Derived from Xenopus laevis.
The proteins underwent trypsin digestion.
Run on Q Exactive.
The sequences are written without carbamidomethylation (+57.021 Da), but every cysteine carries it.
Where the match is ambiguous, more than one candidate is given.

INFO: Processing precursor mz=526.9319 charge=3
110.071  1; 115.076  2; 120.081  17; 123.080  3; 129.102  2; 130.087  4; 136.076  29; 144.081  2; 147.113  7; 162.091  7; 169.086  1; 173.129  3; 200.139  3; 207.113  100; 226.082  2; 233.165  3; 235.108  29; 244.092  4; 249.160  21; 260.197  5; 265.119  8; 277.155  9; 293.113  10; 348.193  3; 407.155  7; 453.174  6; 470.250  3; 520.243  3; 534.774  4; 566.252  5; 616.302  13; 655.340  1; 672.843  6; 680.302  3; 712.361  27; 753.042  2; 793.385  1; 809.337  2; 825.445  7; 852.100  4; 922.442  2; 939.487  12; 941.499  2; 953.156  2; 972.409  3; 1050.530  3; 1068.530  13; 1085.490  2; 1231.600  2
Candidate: SFLYENIGEHEIK
Match confidence: secure
Modified residues: none
Elemental formula: C72H107N17O23
Monoisotopic mass: 1577.7726 Da
Precursor mass error: +0.8 ppm
Backbone bonds with an ion: 9 of 12
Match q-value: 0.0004
Precursor neutral mass: 1577.774 Da
Order not fixed by the main ion series: S1-F2, E9-E11
Fragment ions:
110.071  1 immonium H; 115.076  2 unknown; 120.081  17 immonium F; 123.080  3 unknown; 129.102  2 y1-H2O; 130.087  4 y1-NH3; 136.076  29 immonium Y; 144.081  2 unknown; 147.113  7 y1; 162.091  7 unknown; 169.086  1 unknown; 173.129  3 unknown; 200.139  3 unknown; 207.113  100 a2; 226.082  2 internal-EN-H2O; 233.165  3 unknown; 235.108  29 b2; 244.092  4 internal-EN; 249.160  21 internal-LY-CO; 260.197  5 y2; 265.119  8 internal-YE-CO; 277.155  9 internal-LY; 293.113  10 internal-YE; 348.193  3 b3; 407.155  7 internal-YEN; 453.174  6 internal-GEHE; 470.250  3 y8^2; 520.243  3 internal-LYEN; 534.774  4 y9^2; 566.252  5 unknown; 616.302  13 y10^2; 655.340  1 y5; 672.843  6 y11^2; 680.302  3 unknown; 712.361  27 y6; 753.042  2 unknown; 793.385  1 unknown; 809.337  2 unknown; 825.445  7 y7; 852.100  4 unknown; 922.442  2 unknown; 939.487  12 y8; 941.499  2 unknown; 953.156  2 unknown; 972.409  3 unknown; 1050.530  3 y9-H2O; 1068.530  13 y9; 1085.490  2 unknown; 1231.600  2 y10